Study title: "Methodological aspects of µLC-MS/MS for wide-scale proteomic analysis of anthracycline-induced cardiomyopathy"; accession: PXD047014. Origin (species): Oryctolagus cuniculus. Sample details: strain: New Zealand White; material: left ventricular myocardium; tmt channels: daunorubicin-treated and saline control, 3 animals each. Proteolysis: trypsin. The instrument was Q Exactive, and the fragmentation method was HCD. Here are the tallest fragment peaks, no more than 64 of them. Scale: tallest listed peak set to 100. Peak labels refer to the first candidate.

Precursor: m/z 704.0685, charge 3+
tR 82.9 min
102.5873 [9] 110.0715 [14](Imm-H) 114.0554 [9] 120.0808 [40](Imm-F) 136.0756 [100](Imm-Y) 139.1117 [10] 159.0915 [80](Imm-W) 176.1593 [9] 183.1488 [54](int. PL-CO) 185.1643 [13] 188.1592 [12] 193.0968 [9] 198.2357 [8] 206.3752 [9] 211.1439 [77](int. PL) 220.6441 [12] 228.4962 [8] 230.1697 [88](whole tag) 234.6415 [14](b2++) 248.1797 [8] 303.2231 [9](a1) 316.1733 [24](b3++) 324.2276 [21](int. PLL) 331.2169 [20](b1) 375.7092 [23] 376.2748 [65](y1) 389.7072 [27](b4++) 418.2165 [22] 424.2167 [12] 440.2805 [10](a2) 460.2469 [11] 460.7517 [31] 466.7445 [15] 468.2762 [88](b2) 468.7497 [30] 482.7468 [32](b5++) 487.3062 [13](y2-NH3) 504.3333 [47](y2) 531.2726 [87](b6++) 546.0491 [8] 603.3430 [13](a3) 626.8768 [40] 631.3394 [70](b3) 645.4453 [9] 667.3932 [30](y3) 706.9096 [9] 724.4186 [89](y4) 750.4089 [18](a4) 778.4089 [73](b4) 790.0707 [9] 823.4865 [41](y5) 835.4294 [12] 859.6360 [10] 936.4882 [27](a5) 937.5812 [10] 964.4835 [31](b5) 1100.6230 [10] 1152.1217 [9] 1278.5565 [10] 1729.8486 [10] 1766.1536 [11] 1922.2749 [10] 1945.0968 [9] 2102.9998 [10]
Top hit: [TMT6plex]-THYFWPLLVGYQK[TMT6plex]
Conf.: 99%
Runners-up: nothing close
Calculated monoisotopic mass: 2109.1817 Da
Error: +0.9 ppm
Bonds covered: 11 of 12
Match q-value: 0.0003
Protein match: Leucine-rich PPR motif-containing protein, mitochondrial (LRPPRC, G1T8M9)
Taxon: Oryctolagus cuniculus
Stretches of unproven order: none